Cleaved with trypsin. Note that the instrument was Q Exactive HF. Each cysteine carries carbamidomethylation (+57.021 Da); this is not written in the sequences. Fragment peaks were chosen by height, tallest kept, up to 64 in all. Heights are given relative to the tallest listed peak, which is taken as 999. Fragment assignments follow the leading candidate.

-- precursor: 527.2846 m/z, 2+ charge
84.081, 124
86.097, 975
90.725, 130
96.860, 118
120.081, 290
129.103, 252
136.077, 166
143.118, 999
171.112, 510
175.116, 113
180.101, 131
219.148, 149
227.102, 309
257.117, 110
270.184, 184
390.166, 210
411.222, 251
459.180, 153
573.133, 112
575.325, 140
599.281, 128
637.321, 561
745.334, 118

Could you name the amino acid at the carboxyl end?
It is lysine (K).

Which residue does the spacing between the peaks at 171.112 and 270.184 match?
The gap amounts to 99.072; the matching residue is valine (V) at residue mass 99.068.

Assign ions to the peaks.
imm. K-17 at 84.081 | imm. L/I at 86.097 | imm. F at 120.081 | y1-18 at 129.103 | imm. Y at 136.077 | a2 at 143.118 | b2 at 171.112 | internal PE at 227.102 | b3 at 270.184 | internal PEY at 390.166 | y3 at 411.222 | y5 at 637.321

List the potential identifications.
GIVFPEYTK (almost certain)